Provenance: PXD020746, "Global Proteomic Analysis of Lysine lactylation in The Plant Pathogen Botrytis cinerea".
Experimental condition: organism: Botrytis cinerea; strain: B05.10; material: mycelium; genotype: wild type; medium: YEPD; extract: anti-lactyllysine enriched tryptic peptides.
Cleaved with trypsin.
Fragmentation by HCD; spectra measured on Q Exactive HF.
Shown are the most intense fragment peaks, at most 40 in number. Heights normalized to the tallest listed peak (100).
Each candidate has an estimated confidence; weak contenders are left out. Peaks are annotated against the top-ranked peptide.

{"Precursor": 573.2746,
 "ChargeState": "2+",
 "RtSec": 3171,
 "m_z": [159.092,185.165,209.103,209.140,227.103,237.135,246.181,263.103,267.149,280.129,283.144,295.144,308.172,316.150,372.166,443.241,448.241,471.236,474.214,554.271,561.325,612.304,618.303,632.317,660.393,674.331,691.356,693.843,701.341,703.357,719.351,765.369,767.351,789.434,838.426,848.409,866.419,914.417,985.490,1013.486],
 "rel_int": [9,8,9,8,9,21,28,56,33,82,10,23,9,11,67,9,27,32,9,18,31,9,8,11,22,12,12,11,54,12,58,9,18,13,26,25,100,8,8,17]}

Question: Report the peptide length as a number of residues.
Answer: 9 amino acid residues.

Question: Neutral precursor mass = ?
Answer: 1144.535 Da, which is the difference m/z − 1.00728 multiplied by 2.

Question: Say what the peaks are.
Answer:
| m/z | ion |
|---|---|
| 280.13 | y2 +FN |
| 372.17 | b3 +YAH |
| 471.24 | b4 +V |
| 719.35 | b6 +TF |
| 866.42 | b7 +F |
| 1013.49 | b8 +F |
| 263.10 | y2-17 |
| 554.27 | b5-18 |
| 701.34 | b6-18 |
| 848.41 | b7-18 |
| 443.24 | a4 |
| 691.36 | a6 |
| 838.43 | a7 |
| 985.49 | a8 |
| 209.10 | int AH |
| 209.14 | int HV-28 |
| 237.14 | int HV |
| 267.15 | int FF-28 |
| 295.14 | int FF |
| 308.17 | int AHV |

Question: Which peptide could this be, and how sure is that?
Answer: YAHVTFFFN [99%]

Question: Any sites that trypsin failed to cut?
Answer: Count: 0.

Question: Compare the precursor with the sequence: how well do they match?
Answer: We calculate m/z 573.2744, so the error is +0.4 ppm.